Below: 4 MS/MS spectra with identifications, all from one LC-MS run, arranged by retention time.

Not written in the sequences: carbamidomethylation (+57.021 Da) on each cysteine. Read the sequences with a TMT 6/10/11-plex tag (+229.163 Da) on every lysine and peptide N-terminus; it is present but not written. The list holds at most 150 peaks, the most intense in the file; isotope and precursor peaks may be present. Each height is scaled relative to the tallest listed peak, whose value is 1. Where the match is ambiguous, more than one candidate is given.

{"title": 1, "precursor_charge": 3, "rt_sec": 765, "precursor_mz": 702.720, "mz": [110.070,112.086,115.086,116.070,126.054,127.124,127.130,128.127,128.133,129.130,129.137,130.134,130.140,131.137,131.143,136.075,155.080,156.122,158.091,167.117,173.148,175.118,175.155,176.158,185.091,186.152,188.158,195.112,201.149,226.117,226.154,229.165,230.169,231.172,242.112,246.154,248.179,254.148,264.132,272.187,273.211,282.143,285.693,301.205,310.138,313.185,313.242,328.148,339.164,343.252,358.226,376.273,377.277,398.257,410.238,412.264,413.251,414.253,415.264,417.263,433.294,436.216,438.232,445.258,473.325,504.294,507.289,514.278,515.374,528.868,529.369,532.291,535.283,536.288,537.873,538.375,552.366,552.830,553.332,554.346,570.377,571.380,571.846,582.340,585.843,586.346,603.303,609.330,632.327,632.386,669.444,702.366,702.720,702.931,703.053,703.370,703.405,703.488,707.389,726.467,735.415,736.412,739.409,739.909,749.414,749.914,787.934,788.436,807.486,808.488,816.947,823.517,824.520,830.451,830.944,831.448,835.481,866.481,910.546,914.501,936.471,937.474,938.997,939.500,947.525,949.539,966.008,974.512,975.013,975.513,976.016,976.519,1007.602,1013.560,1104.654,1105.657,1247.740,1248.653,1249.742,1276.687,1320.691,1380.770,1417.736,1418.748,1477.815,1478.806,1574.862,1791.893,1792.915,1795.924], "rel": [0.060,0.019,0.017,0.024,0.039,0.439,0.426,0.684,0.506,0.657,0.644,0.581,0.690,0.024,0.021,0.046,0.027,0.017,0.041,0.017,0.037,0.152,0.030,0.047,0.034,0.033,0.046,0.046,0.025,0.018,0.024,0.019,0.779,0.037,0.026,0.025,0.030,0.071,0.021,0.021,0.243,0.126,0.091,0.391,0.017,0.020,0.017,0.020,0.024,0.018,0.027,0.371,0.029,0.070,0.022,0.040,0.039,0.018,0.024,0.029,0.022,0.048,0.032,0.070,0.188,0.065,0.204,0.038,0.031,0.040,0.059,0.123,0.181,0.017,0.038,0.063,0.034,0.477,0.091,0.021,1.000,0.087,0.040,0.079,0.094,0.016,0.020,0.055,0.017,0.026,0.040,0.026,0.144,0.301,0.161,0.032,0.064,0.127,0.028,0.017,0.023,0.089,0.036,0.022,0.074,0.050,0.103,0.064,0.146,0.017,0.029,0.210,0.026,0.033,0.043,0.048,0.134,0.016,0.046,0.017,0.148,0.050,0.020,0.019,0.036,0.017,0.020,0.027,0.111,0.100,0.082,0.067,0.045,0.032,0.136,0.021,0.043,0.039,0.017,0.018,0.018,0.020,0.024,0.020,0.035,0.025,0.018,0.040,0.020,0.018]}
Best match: AGSSPPSKPTEYVTAR
Confidence in the match: almost certain, 99%
Next best: none found
Chemical formula: C87[13C]8H154N22[15N]2O29
Calculated monoisotopic mass: 2105.1523 Da
Neutral mass: 2105.138 Da
Marked peaks: immonium R-NH3 112.086 | reporter ion 127.124 | reporter ion 127.130 | reporter ion 128.127 | reporter ion 128.133 | reporter ion 129.130 | reporter ion 129.137 | reporter ion 130.134 | reporter ion 130.140 | reporter ion 131.137 | reporter ion 131.143 | immonium Y 136.075 | y1-NH3+ 158.091 | y1+ 175.118 | whole tag 230.169 | whole tag isotope 231.172 | y2+ 246.154 | int. SPP-H2O 264.132 | a1+ 273.211 | int. SPP 282.143 | b1+ 301.205 | int. PTE-H2O 310.138 | int. PTE 328.148 | b2+ 358.226 | a3+ 417.263 | b3+ 445.258 | a4+ 504.294 | b4-H2O+ 514.278 | b4+ 532.291 | b8++ 585.843 | b8++ isotope 586.346 | y5+ 609.330 | prec+++ 702.720 | prec+++ isotope 703.053 | y11++ 739.409 | y11++ isotope 739.909 | b11++ 749.414 | b11++ isotope 749.914 | y12++ 787.934 | y12++ isotope 788.436 | b12++ 830.944 | b12++ isotope 831.448 | y8+ 936.471 | y8+ isotope 937.474 | y10+ 1380.770 | y11+ 1477.815 | y11+ isotope 1478.806 | y12+ 1574.862

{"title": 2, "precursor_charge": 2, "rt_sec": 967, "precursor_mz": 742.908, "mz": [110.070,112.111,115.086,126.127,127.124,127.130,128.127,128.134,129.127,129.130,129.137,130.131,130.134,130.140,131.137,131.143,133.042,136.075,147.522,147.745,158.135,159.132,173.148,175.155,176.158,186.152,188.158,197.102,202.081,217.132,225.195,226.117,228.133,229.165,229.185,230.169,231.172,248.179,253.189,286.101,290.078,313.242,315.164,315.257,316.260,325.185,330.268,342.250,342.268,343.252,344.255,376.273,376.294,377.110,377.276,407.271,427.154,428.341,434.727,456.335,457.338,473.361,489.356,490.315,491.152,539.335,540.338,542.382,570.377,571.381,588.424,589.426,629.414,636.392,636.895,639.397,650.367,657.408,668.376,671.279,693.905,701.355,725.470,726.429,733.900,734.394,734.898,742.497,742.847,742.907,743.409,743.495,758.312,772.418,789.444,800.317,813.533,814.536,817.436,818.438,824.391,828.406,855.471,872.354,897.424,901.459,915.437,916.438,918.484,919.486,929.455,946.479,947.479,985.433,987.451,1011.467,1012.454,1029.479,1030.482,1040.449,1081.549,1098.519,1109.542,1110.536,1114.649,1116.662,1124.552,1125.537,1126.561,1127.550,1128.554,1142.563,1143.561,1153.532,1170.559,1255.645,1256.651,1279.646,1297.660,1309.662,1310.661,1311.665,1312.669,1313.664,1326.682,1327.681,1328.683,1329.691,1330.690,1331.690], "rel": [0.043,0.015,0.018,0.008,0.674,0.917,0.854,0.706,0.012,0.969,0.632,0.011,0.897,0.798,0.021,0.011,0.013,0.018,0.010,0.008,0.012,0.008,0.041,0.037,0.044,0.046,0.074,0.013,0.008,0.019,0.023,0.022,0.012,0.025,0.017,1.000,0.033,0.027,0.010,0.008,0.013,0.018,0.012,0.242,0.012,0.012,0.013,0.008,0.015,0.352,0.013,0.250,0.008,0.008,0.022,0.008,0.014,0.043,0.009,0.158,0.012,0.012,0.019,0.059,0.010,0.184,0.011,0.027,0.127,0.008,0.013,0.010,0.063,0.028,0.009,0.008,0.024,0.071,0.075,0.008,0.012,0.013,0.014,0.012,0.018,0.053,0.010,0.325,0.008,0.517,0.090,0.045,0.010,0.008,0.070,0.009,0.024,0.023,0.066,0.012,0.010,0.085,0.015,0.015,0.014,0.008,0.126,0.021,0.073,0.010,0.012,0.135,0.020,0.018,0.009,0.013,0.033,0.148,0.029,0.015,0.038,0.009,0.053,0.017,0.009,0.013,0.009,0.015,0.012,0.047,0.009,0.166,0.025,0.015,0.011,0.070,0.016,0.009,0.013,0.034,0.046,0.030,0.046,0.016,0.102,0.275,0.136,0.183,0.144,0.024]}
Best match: LLNSCEYK
Confidence in the match: almost certain, 99%
Next best: none found
Chemical formula: C60[13C]8H111N13[15N]2O19S
Calculated monoisotopic mass: 1483.8110 Da
Neutral mass: 1483.801 Da
Marked peaks: reporter ion 126.127 | reporter ion 127.124 | reporter ion 127.130 | reporter ion 128.127 | reporter ion 128.134 | reporter ion 129.127 | reporter ion 129.130 | reporter ion 129.137 | reporter ion 130.131 | reporter ion 130.134 | reporter ion 130.140 | reporter ion 131.137 | reporter ion 131.143 | immonium C(cam) 133.042 | immonium Y 136.075 | int. NS 202.081 | int. LN 228.133 | whole tag 230.169 | whole tag isotope 231.172 | int. CE 290.078 | int. LNS 315.164 | a1+ 315.257 | a1+ isotope 316.260 | b1+ 343.252 | b1+ isotope 344.255 | y1+ 376.273 | int. SCE 377.110 | y1+ isotope 377.276 | a2+ 428.341 | b2+ 456.335 | b2+ isotope 457.338 | int. NSCE 491.152 | y2+ 539.335 | y2+ isotope 540.338 | a3+ 542.382 | b3+ 570.377 | b3+ isotope 571.381 | a4+ 629.414 | b4-H2O+ 639.397 | y3-H2O+ 650.367 | b4+ 657.408 | y3+ 668.376 | prec-H2O++ 733.900 | prec-NH3++ 734.394 | prec-NH3++ isotope 734.898 | prec++ 742.907 | prec++ isotope 743.409 | a5+ 789.444 | b5+ 817.436 | b5+ isotope 818.438 | y4+ 828.406 | y5-H2O+ 897.424 | y5+ 915.437 | y5+ isotope 916.438 | a6+ 918.484 | a6+ isotope 919.486 | b6-NH3+ 929.455 | b6+ 946.479 | b6+ isotope 947.479 | y6-H2O+ 1011.467 | y6-NH3+ 1012.454 | y6+ 1029.479 | y6+ isotope 1030.482 | a7+ 1081.549 | b7+ 1109.542 | b7+ isotope 1110.536 | y7-H2O+ 1124.552 | y7-NH3+ 1125.537 | y7+ 1142.563 | y7+ isotope 1143.561

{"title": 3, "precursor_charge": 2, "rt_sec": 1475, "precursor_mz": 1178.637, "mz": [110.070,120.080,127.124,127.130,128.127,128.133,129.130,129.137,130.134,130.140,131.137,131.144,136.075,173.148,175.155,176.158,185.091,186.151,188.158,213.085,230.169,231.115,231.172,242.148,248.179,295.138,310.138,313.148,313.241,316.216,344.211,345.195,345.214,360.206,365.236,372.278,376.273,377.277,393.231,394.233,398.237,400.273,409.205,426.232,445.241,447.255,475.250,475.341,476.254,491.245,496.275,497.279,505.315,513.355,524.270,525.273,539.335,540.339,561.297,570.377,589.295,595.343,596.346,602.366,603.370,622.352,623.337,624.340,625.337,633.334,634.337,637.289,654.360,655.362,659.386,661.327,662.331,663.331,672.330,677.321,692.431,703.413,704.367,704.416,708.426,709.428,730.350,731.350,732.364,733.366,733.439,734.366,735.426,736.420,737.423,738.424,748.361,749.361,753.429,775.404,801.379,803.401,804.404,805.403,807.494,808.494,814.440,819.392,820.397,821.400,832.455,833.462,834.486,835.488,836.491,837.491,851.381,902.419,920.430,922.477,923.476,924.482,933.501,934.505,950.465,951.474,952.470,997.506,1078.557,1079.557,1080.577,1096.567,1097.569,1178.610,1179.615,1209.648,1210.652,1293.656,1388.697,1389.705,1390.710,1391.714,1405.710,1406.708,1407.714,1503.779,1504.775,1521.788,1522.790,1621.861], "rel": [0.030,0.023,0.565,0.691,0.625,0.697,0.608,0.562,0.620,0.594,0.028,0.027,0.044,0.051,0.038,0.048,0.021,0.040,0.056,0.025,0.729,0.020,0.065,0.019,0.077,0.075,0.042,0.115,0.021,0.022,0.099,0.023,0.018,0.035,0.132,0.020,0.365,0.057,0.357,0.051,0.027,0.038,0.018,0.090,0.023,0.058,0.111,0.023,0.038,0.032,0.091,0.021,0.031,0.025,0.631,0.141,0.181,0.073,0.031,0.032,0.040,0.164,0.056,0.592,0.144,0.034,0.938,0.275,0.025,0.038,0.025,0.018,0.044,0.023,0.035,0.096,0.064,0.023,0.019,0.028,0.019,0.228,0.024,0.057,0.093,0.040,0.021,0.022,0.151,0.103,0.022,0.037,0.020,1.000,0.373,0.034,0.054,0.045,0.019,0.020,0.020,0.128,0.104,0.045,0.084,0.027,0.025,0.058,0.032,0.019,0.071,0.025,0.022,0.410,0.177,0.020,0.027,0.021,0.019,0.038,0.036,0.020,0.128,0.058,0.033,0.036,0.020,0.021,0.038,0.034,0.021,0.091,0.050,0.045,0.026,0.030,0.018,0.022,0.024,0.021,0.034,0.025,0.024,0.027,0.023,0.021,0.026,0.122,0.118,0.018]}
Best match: YMVLVPSQLYTETPEK
Confidence in the match: almost certain, 99%
Next best: none found
Chemical formula: C103[13C]8H176N20[15N]2O31S
Calculated monoisotopic mass: 2355.2802 Da
Neutral mass: 2355.259 Da
Marked peaks: reporter ion 127.124 | reporter ion 127.130 | reporter ion 128.127 | reporter ion 128.133 | reporter ion 129.130 | reporter ion 129.137 | reporter ion 130.134 | reporter ion 130.140 | reporter ion 131.137 | reporter ion 131.144 | immonium Y 136.075 | int. PS 185.091 | whole tag 230.169 | int. MV 231.115 | whole tag isotope 231.172 | int. QL 242.148 | int. PSQ-H2O 295.138 | int. PSQ 313.148 | a1+ 365.236 | y1+ 376.273 | y1+ isotope 377.277 | b1+ 393.231 | b1+ isotope 394.233 | int. PSQL 426.232 | a2+ 496.275 | a2+ isotope 497.279 | y2+ 505.315 | b2+ 524.270 | b2+ isotope 525.273 | int. PSQLY 589.295 | a3+ 595.343 | a3+ isotope 596.346 | y3+ 602.366 | y3+ isotope 603.370 | b3+ 623.337 | b3+ isotope 624.340 | y4+ 703.413 | y4+ isotope 704.416 | a4+ 708.426 | a4+ isotope 709.428 | b4+ 736.420 | b4+ isotope 737.423 | b4+ 2nd isotope 738.424 | a5+ 807.494 | a5+ isotope 808.494 | y5-H2O+ 814.440 | y5+ 832.455 | y5+ isotope 833.462 | b5+ 835.488 | b5+ isotope 836.491 | b5+ 2nd isotope 837.491 | y6+ 933.501 | y6+ isotope 934.505 | y7-H2O+ 1078.557 | y7-H2O+ isotope 1079.557 | y7+ 1096.567 | y7+ isotope 1097.569 | y8+ 1209.648 | y8+ isotope 1210.652 | y11-H2O+ 1503.779 | y11-NH3+ 1504.775 | y11+ 1521.788 | y11+ isotope 1522.790
Probable second peptide in the scan: NM(+15.99)WAAFPPDVGGNVDYK [z=2] - b2+ 491.245 | y2+ 539.335 | y3+ 654.360 | b3+ 677.321 | b4+ 748.361 | y4+ 753.429 | b5+ 819.392 | y8+ 1080.577 | y11+ 1389.705

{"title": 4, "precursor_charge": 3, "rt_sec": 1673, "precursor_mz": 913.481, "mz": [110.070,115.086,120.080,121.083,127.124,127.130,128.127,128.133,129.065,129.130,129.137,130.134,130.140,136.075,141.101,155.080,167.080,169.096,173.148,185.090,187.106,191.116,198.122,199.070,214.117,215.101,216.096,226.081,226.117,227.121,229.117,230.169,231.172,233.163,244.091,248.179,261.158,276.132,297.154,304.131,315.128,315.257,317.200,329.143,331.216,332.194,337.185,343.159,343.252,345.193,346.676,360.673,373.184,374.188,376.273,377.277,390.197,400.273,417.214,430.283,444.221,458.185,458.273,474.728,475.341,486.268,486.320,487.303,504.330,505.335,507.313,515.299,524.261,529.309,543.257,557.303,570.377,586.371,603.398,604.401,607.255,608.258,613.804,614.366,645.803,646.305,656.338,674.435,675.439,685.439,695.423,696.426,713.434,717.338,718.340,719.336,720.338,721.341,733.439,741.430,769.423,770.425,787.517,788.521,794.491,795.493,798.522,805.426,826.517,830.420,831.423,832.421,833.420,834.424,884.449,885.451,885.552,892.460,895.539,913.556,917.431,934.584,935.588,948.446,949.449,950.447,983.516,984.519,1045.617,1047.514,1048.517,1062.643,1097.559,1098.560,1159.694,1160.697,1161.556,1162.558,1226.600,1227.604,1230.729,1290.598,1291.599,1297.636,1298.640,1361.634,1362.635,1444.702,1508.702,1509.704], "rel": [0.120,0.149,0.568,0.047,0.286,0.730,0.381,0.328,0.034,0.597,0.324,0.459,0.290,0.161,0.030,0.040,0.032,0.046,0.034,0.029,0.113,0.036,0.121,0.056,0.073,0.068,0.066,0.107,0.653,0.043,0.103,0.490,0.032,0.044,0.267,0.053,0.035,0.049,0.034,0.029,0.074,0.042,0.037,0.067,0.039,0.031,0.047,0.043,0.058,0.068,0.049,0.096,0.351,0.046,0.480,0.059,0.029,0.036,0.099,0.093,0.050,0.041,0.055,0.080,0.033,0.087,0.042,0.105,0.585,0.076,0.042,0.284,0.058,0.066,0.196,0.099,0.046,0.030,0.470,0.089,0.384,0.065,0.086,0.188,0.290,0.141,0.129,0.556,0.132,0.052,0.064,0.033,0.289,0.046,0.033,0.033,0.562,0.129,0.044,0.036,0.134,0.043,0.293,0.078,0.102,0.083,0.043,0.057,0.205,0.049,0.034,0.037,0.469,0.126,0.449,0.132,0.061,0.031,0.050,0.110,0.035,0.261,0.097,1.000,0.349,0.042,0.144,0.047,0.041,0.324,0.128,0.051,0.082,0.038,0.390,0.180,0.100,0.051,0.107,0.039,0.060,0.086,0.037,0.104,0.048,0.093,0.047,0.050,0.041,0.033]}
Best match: DM(+15.99)DLIDVNEAFAPQFLAVQK
Confidence in the match: almost certain, 99%
Next best: none found
Chemical formula: C118[13C]8H198N26[15N]2O37S
Calculated monoisotopic mass: 2737.4402 Da
Neutral mass: 2737.421 Da
Marked peaks: immonium F 120.080 | immonium F isotope 121.083 | reporter ion 127.124 | reporter ion 127.130 | reporter ion 128.127 | reporter ion 128.133 | reporter ion 129.130 | reporter ion 129.137 | reporter ion 130.134 | reporter ion 130.140 | int. AP-CO 141.101 | int. AP 169.096 | int. DV-CO 187.106 | int. PQ-CO 198.122 | int. VN 214.117 | int. DV 215.101 | int. NE-CO 216.096 | int. NE-H2O 226.081 | int. PQ 226.117 | int. PQ isotope 227.121 | int. DL 229.117 | whole tag 230.169 | whole tag isotope 231.172 | int. FL-CO 233.163 | int. NE 244.091 | int. FL 261.158 | int. QF 276.132 | int. APQ 297.154 | int. NEA 315.128 | a1+ 317.200 | int. DVN 329.143 | int. FLA 332.194 | int. VNE 343.159 | b1+ 345.193 | int. PQF 373.184 | int. PQF isotope 374.188 | y1+ 376.273 | y1+ isotope 377.277 | int. FAPQ 444.221 | int. DVNE 458.185 | int. PQFL 486.268 | y2-H2O+ 486.320 | y2-NH3+ 487.303 | y2+ 504.330 | y2+ isotope 505.335 | b3-CH4SO+ 543.257 | int. PQFLA 557.303 | y3-NH3+ 586.371 | y3+ 603.398 | y3+ isotope 604.401 | b3+ 607.255 | b3+ isotope 608.258 | b4-CH4SO+ 656.338 | y4+ 674.435 | y4+ isotope 675.439 | b4+ 720.338 | b4+ isotope 721.341 | b5-CH4SO+ 769.423 | b5-CH4SO+ isotope 770.425 | y5+ 787.517 | y5+ isotope 788.521 | a5+ 805.426 | b5+ 833.420 | b5+ isotope 834.424 | b6-CH4SO+ 884.449 | b6-CH4SO+ isotope 885.451 | y6+ 934.584 | y6+ isotope 935.588 | b6+ 948.446 | b6+ isotope 949.449 | b6+ 2nd isotope 950.447 | b7-CH4SO+ 983.516 | b7-CH4SO+ isotope 984.519 | y7-NH3+ 1045.617 | b7+ 1047.514 | b7+ isotope 1048.517 | y7+ 1062.643 | b8-CH4SO+ 1097.559 | b8-CH4SO+ isotope 1098.560 | y8+ 1159.694 | y8+ isotope 1160.697 | b8+ 1161.556 | b8+ isotope 1162.558 | b9-CH4SO+ 1226.600 | b9-CH4SO+ isotope 1227.604 | y9+ 1230.729 | b9+ 1290.598 | b9+ isotope 1291.599 | b10-CH4SO+ 1297.636 | b10-CH4SO+ isotope 1298.640 | b10+ 1361.634 | b10+ isotope 1362.635 | b11-CH4SO+ 1444.702 | b11+ 1508.702 | b11+ isotope 1509.704

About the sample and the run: They suggest casein labelled with tandem mass tags (TMT) and measured in four runs, possibly as a method or standard test. Enzymatic digestion was performed using trypsin. Fragmented by HCD.